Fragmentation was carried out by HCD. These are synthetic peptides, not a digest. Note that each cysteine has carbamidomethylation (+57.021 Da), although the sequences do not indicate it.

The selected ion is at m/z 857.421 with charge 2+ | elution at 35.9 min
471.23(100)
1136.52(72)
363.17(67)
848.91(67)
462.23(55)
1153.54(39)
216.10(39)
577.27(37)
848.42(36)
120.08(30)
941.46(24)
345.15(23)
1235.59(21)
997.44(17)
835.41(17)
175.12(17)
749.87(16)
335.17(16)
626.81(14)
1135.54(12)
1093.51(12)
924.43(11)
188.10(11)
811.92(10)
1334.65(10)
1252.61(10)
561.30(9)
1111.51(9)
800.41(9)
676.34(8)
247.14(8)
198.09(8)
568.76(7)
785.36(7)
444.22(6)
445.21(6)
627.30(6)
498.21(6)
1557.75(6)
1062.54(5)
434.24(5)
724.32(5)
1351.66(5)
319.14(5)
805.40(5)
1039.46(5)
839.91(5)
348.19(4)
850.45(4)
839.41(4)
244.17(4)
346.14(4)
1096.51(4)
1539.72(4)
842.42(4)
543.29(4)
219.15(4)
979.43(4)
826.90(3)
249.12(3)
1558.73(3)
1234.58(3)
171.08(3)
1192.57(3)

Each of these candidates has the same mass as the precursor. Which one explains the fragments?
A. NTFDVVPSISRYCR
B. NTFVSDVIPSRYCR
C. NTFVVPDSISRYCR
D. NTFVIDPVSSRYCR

Pick C, NTFVVPDSISRYCR.

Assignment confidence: very high
Peak annotations: 175.12 y1; 498.21 y3; 941.46 y7; 471.23 y7²⁺; 1153.54 y9; 577.27 y9²⁺; 1252.61 y10; 626.81 y10²⁺; 676.34 y11²⁺; 749.87 y12²⁺; 216.10 b2; 363.17 b3; 462.23 b4; 561.30 b5; 1539.72 b13; 724.32 y5-NH3; 924.43 y7-NH3; 1039.46 y8-NH3; 1135.54 y9-H2O; 1136.52 y9-NH3; 568.76 y9-NH3²⁺; 1235.59 y10-NH3; 1334.65 y11-NH3; 198.09 b2-H2O; 345.15 b3-H2O; 346.14 b3-NH3; 444.22 b4-H2O; 445.21 b4-NH3; 543.29 b5-H2O; 188.10 a2; 335.17 a3; 434.24 a4; 848.42 precursor-H2O²⁺; 848.91 precursor-NH3²⁺; 219.15 int(FV-CO); 247.14 int(FV); 249.12 int(TF); 348.19 int(TFV); 120.08 immonium F